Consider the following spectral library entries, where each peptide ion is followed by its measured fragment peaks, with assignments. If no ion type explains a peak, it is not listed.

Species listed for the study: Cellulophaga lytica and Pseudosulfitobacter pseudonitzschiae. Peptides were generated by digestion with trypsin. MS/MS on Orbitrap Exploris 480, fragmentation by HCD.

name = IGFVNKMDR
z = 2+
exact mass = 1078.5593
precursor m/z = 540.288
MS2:
1) 120.081: 0.468 [imm F]
2) 143.118: 0.033 [a2]
3) 171.113: 0.124 [b2]
4) 175.119: 0.200 [y1]
5) 177.102: 0.066 [GF-CO internal]
6) 205.098: 0.079 [GF internal]
7) 243.146: 0.029 [NK internal]
8) 290.148: 0.033 [y2]
9) 304.167: 0.044 [GFV internal]
10) 318.182: 0.222 [b3]
11) 332.166: 0.078 [y5++]
12) 381.700: 0.181 [y6++]
13) 389.254: 0.060 [a4]
14) 417.250: 0.028 [b4]
15) 421.186: 0.178 [y3]
16) 446.719: 0.021 [y7-NH3++]
17) 455.235: 0.355 [y7++]
18) 475.234: 0.069 [y8-NH3++]
19) 483.745: 1.000 [y8++]
20) 531.296: 0.073 [b5]
21) 531.773: 0.135 [prec-NH3++]
22) 549.282: 0.189 [y4]
23) 646.296: 0.090 [y5-NH3]
24) 663.325: 0.782 [y5]
25) 762.395: 0.466 [y6]
26) 909.463: 0.180 [y7]
27) 966.484: 0.459 [y8]
$$$$
Reliability: almost certain, 99%

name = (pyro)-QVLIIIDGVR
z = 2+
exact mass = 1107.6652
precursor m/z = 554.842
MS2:
1) 175.118: 0.057 [y1]
2) 183.113: 0.016 [a2]
3) 199.181: 0.112 [LI-CO internal]
4) 227.174: 0.053 [LI internal]
5) 296.196: 0.027 [a3]
6) 324.191: 0.176 [b3]
7) 331.209: 0.258 [y3]
8) 409.280: 0.140 [a4]
9) 429.209: 0.015 [y4-NH3]
10) 437.276: 0.157 [b4]
11) 446.236: 0.171 [y4]
12) 550.357: 0.023 [b5]
13) 559.320: 0.553 [y5]
14) 655.381: 0.016 [y6-NH3]
15) 672.404: 1.000 [y6]
16) 785.487: 0.150 [y7]
$$$$
Reliability: almost certain, 99%

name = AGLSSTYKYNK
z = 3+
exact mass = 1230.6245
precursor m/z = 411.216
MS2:
1) 101.072: 0.282 [a2]
2) 129.065: 0.359 [b2]
3) 129.102: 0.652 [y1-H2O]
4) 130.087: 0.276 [y1-NH3]
5) 136.076: 0.664 [imm Y]
6) 147.113: 0.557 [y1]
7) 261.158: 0.202 [y2]
8) 408.718: 0.222 [y6++]
9) 424.219: 0.270 [y3]
10) 452.235: 0.285 [y7++]
11) 477.737: 0.132 [b9-NH3++]
12) 495.749: 1.000 [y8++]
13) 552.299: 0.413 [y9++]
14) 580.800: 0.313 [y10++]
15) 715.380: 0.387 [y5]
16) 816.428: 0.347 [y6]
17) 903.460: 0.382 [y7]
18) 990.492: 0.750 [y8]
$$$$
Reliability: almost certain, 99%

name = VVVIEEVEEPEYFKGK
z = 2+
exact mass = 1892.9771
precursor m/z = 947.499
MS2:
1) 129.102: 1.000 [y1-H2O]
2) 171.149: 0.120 [a2]
3) 199.144: 0.310 [b2]
4) 298.213: 0.281 [b3]
5) 479.301: 0.075 [y4]
6) 669.386: 0.114 [b6]
7) 848.429: 0.064 [y14++]
8) 868.458: 0.267 [y7]
9) 997.509: 0.123 [y8]
10) 1126.541: 0.199 [y9]
11) 1225.607: 0.251 [y10]
12) 1354.654: 0.115 [y11]
13) 1483.679: 0.158 [y12]
14) 1596.776: 0.074 [y13]
$$$$
Reliability: almost certain, 99%

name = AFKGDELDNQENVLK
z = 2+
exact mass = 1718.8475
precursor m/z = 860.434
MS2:
1) 120.081: 0.085 [imm F]
2) 129.102: 1.000 [y1-H2O]
3) 130.086: 0.060 [y1-NH3]
4) 147.113: 0.168 [y1]
5) 191.118: 0.161 [a2]
6) 219.113: 0.050 [b2]
7) 242.186: 0.028 [y2-H2O]
8) 260.197: 0.213 [y2]
9) 276.171: 0.094 [FK internal]
10) 301.152: 0.034 [KGD internal]
11) 347.209: 0.032 [b3]
12) 359.265: 0.050 [y3]
13) 386.220: 0.022 [b4-H2O]
14) 404.230: 0.070 [b4]
15) 430.194: 0.030 [b8-NH3++]
16) 473.309: 0.102 [y4]
17) 519.257: 0.108 [b5]
18) 602.354: 0.066 [y5]
19) 624.280: 0.023 [b11++]
20) 648.300: 0.084 [b6]
21) 672.796: 0.028 [b12-NH3++]
22) 681.305: 0.066 [b12++]
23) 730.413: 0.043 [y6]
24) 730.836: 0.045 [b13++]
25) 742.870: 0.063 [y13-NH3++]
26) 751.379: 0.435 [y13++]
27) 751.880: 0.456 [y13++ 13C]
28) 761.384: 0.072 [b7]
29) 824.912: 0.080 [y14++]
30) 825.417: 0.101 [y14++ 13C]
31) 844.456: 0.144 [y7]
32) 851.432: 0.048 [prec-H2O++]
33) 851.924: 0.127 [prec-NH3++]
34) 876.415: 0.083 [b8]
35) 959.481: 0.174 [y8]
36) 990.450: 0.027 [b9]
37) 1072.563: 0.148 [y9]
38) 1118.508: 0.025 [b10]
39) 1201.604: 0.122 [y10]
40) 1247.554: 0.037 [b11]
41) 1316.637: 0.077 [y11]
42) 1355.646: 0.027 [y12-H2O]
43) 1361.597: 0.052 [b12]
44) 1373.658: 0.432 [y12]
45) 1460.671: 0.056 [b13]
46) 1461.669: 0.066 [b13 13C]
47) 1501.763: 0.046 [y13]
48) 1502.755: 0.059 [y13 13C]
$$$$
Reliability: almost certain, 99%